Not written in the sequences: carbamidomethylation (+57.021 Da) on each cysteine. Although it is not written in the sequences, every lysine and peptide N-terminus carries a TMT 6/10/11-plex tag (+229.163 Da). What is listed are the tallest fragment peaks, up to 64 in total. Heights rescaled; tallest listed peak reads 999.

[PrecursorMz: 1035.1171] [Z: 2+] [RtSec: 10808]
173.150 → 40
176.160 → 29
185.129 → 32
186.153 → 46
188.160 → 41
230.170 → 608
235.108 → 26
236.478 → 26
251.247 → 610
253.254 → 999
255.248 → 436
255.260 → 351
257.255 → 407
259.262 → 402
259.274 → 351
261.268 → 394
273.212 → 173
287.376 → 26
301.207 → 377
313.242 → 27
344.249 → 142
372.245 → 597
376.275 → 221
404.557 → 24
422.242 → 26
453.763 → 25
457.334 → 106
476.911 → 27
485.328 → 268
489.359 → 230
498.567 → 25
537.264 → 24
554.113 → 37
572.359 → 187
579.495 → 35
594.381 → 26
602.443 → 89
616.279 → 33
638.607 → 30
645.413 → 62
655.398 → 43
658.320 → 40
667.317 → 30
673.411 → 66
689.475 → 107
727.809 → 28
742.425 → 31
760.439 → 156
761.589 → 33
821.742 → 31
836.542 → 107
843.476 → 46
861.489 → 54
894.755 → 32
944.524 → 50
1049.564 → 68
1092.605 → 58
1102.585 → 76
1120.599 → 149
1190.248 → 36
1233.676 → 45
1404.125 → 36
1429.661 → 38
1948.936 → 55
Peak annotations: y1 at 376.275 | y2 at 489.359 | y3 at 602.443 | y4 at 689.475 | y5 at 836.542 | y10++ at 655.398 | b1 at 301.207 | b2 at 372.245 | b3 at 485.328 | b4 at 572.359 | b5 at 673.411 | b6 at 760.439 | b7 at 861.489 | b9 at 1049.564 | b10 at 1120.599 | b6-H2O at 742.425 | b7-H2O at 843.476 | b8-H2O at 944.524 | b10-H2O at 1102.585 | a1 at 273.212 | a2 at 344.249 | a3 at 457.334 | a5 at 645.413 | a10 at 1092.605 | whole tag at 230.170
Ranking: {"AAISTSTTSAIFSLLK": "near certain"}
Modified residues: only the fixed ones | Molecular formula: C88[13C]8H163N19[15N]2O28 | Precursor error: +0.5 ppm | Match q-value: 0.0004 | Protein match: Phosphoribosylaminoimidazole carboxylase / phosphoribosylaminoimidazole-succinocarboxamide synthase (MGAL_10B064041, A0A8B6DDU4) | Position in protein: 56-71 | Protein's organism: Mytilus galloprovincialis | Observed mass: 2068.220 Da | Stretches of unproven order: T8-S9

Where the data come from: The origin of the sample is Mytilus galloprovincialis. Sample details: material: oocytes; multiplexed conditions: seawater control, DMSO 1.5 M, ethylene glycol 1.5 M, each cryoprotectant with flash freezing or monitored slow freezing; fraction: 8. Proteolysis was carried out with trypsin. Tandem mass spectra were obtained on LTQ Orbitrap Elite.